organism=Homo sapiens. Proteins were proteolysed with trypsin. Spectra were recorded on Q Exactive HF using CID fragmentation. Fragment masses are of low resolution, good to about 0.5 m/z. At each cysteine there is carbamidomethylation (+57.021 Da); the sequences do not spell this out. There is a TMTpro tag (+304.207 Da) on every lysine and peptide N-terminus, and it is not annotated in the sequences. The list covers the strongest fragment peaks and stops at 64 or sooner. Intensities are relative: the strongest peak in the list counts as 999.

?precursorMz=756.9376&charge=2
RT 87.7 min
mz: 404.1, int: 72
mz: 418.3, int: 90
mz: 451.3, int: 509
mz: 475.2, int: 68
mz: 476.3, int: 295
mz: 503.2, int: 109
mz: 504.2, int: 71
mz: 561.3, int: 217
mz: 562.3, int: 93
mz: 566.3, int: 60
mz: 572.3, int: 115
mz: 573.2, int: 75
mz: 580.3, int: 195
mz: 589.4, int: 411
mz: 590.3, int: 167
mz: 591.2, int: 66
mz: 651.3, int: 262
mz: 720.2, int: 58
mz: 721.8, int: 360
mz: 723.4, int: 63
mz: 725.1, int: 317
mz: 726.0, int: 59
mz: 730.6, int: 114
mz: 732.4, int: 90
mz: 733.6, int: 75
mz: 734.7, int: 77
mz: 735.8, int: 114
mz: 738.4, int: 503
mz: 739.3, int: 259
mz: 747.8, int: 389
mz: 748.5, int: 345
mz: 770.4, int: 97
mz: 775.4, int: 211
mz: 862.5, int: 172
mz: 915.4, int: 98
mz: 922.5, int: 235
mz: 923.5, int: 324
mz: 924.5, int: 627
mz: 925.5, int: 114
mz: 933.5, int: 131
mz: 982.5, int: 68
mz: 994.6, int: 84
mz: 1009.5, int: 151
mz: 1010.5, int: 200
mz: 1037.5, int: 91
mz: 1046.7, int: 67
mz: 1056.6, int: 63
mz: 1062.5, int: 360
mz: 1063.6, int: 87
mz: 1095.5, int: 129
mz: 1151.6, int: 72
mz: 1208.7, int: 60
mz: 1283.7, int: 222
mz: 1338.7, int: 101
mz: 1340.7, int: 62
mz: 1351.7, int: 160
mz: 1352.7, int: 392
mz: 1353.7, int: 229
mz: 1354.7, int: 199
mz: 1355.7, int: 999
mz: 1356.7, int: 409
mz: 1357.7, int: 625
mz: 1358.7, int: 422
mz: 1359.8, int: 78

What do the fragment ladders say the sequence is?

Precursor m/z 756.9376, charge 2+, neutral mass 1511.861 Da.

y fragments, read from the C-terminus, starting with one water and one proton (19.018):
y1 451.3: +432.3 = K(+304.21)
y2 580.3: +129.0 = E
y3 651.3: +71.0 = A
y4 738.4: +87.1 = S
y5 924.5: +186.1 = W
y6 1037.5: +113.0 = L/I
y7 1151.6: +114.1 = N
Gap between the last y ion and the whole peptide (MH+): 361.3 = G with the terminal +304.21

From a start of one proton (1.007), the b ions read from the N-terminal end:
b2 476.3: +475.3 = a gap that could be G + N, after taking off the terminal +304.21
b3 589.4: +113.1 = L/I
b4 775.4: +186.0 = W
b5 862.5: +87.1 = S
b6 933.5: +71.0 = A
b7 1062.5: +129.0 = E
From: last b ion; to: whole peptide (MH+ - H2O); difference: 432.4 = K(+304.21)

Peptide matched to the spectrum: GNIWSAEK, computed mass 1511.859 Da. Note that the steps do not separate L from I.

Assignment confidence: very strong, 99%
Fragment assignments: 451.3 (y1), 476.3 (b2), 561.3 (a3), 572.3 (b3-17), 580.3 (y2), 589.4 (b3), 590.3 (b3+i), 651.3 (y3), 738.4 (y4), 739.3 (y4+i), 747.8 (precursor-18(2+)), 775.4 (b4), 862.5 (b5), 915.4 (b6-18), 924.5 (y5), 925.5 (y5+i), 933.5 (b6), 1037.5 (y6), 1062.5 (b7), 1063.6 (b7+i), 1151.6 (y7)